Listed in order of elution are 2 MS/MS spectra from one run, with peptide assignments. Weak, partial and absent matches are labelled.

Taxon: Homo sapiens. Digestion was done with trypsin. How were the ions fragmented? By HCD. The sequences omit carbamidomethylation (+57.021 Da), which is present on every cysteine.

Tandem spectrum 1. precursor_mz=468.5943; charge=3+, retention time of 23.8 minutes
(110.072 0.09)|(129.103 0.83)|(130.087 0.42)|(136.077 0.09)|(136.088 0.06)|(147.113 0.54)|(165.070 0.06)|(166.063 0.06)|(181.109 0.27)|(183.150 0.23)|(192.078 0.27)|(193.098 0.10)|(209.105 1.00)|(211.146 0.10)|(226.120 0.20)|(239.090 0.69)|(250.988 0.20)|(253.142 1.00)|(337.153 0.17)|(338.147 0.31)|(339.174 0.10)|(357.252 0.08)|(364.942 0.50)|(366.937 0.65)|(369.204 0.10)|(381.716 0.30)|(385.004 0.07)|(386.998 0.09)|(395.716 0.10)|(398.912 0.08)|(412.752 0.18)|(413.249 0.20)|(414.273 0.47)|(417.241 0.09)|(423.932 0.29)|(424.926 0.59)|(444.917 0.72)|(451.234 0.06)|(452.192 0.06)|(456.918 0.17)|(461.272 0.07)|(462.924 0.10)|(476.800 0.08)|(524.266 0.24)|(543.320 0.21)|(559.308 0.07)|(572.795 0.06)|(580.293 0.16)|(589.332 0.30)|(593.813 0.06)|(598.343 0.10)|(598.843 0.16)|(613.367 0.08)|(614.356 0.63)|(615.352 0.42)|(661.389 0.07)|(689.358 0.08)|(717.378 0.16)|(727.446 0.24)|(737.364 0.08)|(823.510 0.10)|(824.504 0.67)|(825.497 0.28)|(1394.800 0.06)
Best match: AHENKPLAQ(deam)GPLK 99%
PTMs: deamidation on Q9
Monoisotopic mass: 1402.7569 Da
Intensity explained: 49%
What each peak is:
- y1, 147.11
- y3, 357.25
- y4, 414.27
- y5, 543.32
- y6, 614.36
- y7, 727.45
- y8, 824.50
- y8²⁺, 412.75
- y9²⁺, 476.80
- y11²⁺, 598.34
- y12³⁺, 444.92
- b2, 209.11
- b3, 338.15
- b4, 452.19
- b5, 580.29
- b6²⁺, 339.17
- b7²⁺, 395.72
- b10²⁺, 524.27
- b11²⁺, 572.80
- y1-H2O, 129.10
- y1-NH3, 130.09
- y11-H2O²⁺, 589.33
- a2, 181.11
- precursor-NH3³⁺, 462.92
- imm(H), 110.07

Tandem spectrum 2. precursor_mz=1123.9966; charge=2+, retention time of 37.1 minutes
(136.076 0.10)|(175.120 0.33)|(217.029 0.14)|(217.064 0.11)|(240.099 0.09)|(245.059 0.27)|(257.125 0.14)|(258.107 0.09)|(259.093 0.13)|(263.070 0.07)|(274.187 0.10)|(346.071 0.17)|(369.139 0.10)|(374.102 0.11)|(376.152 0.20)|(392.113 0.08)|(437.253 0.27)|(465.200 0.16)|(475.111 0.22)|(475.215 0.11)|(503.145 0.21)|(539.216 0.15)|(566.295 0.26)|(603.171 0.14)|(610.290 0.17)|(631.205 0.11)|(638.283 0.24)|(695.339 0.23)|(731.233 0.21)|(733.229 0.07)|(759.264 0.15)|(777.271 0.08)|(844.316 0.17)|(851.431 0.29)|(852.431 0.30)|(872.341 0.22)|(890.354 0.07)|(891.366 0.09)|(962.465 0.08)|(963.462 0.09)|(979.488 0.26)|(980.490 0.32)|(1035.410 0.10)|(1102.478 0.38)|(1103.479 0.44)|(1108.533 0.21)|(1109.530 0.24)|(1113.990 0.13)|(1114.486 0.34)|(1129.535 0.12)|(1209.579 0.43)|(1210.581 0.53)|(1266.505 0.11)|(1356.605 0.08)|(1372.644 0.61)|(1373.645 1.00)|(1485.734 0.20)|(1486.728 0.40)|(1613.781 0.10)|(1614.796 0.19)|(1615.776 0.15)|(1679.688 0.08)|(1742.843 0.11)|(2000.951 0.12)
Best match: MDEEQQ(deam)IYTEQGVEEYVR 35%; MDEEQQIYTEQ(deam)GVEEYVR 30%; MDEEQ(deam)QIYTEQGVEEYVR 30%
Positional isomers that this scan does not fully resolve.
What each peak is (top candidate):
- y1, 175.12
- y2, 274.19
- y3, 437.25
- y4, 566.30
- y5, 695.34
- y7, 851.43
- y8, 979.49
- y9, 1108.53
- y10, 1209.58
- y11, 1372.64
- y12, 1485.73
- y14, 1742.84
- y8-NH3, 962.47
- imm(Y), 136.08
- y7 M+1, 852.43
- y8-NH3 M+1, 963.46
- y8 M+1, 980.49
- y9 M+1, 1109.53
- y10 M+1, 1210.58
- y11 M+1, 1373.65